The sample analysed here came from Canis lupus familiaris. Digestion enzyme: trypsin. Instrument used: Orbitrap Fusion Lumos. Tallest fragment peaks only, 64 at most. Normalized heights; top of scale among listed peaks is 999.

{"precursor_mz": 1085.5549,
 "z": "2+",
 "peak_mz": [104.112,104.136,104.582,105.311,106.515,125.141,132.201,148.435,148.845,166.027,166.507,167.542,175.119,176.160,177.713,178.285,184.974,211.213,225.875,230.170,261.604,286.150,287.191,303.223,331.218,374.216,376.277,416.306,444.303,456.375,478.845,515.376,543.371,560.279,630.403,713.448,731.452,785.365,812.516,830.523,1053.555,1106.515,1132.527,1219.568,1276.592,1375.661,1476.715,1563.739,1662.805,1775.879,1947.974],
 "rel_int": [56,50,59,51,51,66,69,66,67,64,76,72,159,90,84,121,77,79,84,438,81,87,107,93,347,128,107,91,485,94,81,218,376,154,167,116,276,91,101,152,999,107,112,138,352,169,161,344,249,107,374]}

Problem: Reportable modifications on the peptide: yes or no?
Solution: Yes, list a TMT 6/10/11-plex tag on the N-terminus and oxidation on M9.

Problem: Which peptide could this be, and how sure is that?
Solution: (tmt)-TLVSTVGSM(ox)VFNEGEAQR [99%]

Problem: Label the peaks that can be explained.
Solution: y1 = 175.119 | intact tag = 230.170 | y2-NH3 = 286.150 | a1 = 303.223 | b1 = 331.218 | y3 = 374.216 | a2 = 416.306 | b2 = 444.303 | a3 = 515.376 | b3 = 543.371 | y5 = 560.279 | b4 = 630.403 | b5 = 731.452 | b6-H2O = 812.516 | b6 = 830.523 | precursor-CH4SO++ = 1053.555 | y11-CH4SO = 1219.568 | y12-CH4SO = 1276.592 | y13-CH4SO = 1375.661 | y14-CH4SO = 1476.715 | y15-CH4SO = 1563.739 | y16-CH4SO = 1662.805